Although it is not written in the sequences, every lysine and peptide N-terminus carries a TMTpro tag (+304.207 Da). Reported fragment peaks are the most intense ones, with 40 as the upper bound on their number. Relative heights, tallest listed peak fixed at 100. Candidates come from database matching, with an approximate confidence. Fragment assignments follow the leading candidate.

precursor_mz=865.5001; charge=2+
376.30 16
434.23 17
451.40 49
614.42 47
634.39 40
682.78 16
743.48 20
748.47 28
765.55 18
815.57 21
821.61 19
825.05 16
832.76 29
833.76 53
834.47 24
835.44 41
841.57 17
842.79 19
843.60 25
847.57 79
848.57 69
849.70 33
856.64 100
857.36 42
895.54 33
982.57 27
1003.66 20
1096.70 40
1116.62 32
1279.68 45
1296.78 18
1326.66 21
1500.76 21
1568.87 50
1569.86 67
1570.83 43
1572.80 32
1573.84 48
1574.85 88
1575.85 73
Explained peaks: 451.40 [y1 +K], 614.42 [y2 +Y], 895.54 [y5 +PAI], 982.57 [y6 +S], 1096.70 [y7 +N], 1296.78 [y9 +TV], 434.23 [b1 +E], 634.39 [b3 +TV], 748.47 [b4 +N], 835.44 [b5 +S], 1003.66 [b7 +PA], 1116.62 [b8 +I], 1279.68 [b9 +Y], 856.64 [p-H2O(2+)]
Call: ETVNSPAIYK
ID confidence: secure, 99%
PTMs: only the fixed ones | Precursor error: -2.9 ppm | Bond coverage: 7 of 9 | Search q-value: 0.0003 | Protein match: Probable U3 small nucleolar RNA-associated protein 11 (UTP11, Q9Y3A2) | Location: 237-246 | Precursor neutral mass: 1728.986 Da

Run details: Material from Homo sapiens was analysed. For digestion, trypsin was used. Acquisition details: instrument Orbitrap Fusion Lumos, fragmentation CID. Fragment masses are of low resolution, good to about 0.5 m/z.